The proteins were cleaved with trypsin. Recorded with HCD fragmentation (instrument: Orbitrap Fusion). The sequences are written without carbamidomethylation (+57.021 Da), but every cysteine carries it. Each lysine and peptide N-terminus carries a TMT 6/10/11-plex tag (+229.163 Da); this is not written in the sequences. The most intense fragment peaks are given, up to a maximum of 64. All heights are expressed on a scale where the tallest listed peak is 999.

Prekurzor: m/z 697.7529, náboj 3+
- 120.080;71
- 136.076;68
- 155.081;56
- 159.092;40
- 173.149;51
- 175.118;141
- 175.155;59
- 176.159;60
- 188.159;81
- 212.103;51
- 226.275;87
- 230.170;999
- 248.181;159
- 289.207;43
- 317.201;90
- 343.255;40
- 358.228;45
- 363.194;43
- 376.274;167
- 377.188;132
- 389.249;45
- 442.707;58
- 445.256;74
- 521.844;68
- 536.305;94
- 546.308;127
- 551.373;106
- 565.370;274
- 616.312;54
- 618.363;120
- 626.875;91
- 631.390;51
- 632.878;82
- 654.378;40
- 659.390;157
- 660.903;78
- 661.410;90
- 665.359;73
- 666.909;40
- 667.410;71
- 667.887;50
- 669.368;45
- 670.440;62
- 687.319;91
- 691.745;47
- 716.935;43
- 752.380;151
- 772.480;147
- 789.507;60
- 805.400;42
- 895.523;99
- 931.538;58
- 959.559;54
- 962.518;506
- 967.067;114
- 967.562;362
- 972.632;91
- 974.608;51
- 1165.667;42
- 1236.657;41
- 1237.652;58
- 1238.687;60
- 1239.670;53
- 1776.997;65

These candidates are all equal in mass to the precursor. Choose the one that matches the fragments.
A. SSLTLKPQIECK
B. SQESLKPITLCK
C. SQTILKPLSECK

It is C, SQTILKPLSECK. Counting the matched b and y ions gives 5 for A, 4 for B and 12 for C.

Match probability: 99%
Marked peaks:
m/z 230.170: whole tag
m/z 289.207: a1
m/z 317.201: b1
m/z 376.274: y1
m/z 445.256: b2
m/z 536.305: y2
m/z 546.308: b3
m/z 565.370: b6^2
m/z 659.390: b4
m/z 670.440: b8^2
m/z 691.745: precursor-H2O^3
m/z 716.935: y8^2
m/z 752.380: y4
m/z 772.480: b5
m/z 962.518: y6